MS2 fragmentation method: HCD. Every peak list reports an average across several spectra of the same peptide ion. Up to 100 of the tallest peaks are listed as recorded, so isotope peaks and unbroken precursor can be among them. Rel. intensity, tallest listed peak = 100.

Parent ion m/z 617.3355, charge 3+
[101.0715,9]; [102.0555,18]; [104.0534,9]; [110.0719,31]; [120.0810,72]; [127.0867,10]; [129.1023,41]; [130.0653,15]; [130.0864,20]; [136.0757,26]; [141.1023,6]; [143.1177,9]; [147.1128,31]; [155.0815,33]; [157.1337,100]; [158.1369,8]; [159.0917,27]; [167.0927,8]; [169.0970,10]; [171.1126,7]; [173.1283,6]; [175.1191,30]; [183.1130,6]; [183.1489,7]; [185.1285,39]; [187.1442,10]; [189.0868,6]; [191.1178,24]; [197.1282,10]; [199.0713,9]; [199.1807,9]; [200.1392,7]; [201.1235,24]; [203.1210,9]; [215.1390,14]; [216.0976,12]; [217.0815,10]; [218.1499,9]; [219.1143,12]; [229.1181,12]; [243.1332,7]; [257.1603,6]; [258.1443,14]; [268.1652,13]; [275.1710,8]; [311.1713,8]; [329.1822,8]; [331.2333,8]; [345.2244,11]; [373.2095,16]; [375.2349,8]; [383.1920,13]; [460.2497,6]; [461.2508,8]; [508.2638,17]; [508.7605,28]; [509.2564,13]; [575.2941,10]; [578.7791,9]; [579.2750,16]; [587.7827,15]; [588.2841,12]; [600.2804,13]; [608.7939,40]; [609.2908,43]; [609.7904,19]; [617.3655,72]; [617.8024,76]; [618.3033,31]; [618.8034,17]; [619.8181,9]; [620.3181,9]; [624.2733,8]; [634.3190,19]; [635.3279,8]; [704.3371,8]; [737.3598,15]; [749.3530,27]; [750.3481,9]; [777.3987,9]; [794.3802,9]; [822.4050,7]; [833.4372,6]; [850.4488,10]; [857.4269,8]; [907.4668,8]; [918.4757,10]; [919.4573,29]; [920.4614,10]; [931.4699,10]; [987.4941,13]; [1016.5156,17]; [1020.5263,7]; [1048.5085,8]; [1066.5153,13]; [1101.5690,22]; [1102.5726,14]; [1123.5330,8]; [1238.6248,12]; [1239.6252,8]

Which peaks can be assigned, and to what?
y1 at 147.1128; y2 at 275.1710; y3 at 461.2508; y4 at 575.2941; y5 at 704.3371; y7 at 931.4699; y9 at 1101.5690; y10 at 1238.6248; y10^2+ at 619.8181; y14^2+ at 833.4372; b2 at 185.1285; y1-H2O at 129.1023; y1-NH3 at 130.0864; y2-H2O at 257.1603; y2-NH3 at 258.1443; a2 at 157.1337; int(LTN-H2O) at 311.1713; int(LTN) at 329.1822; Q immonium at 101.0715; E immonium at 102.0555; H immonium at 110.0719; W immonium at 159.0917; a2 iso1 at 158.1369; y10^2+ iso1 at 620.3181; y9 iso1 at 1102.5726; y10 iso1 at 1239.6252

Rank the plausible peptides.
ALLTNVHGLNLENWQK
Match confidence: 0.99
Alternatives: none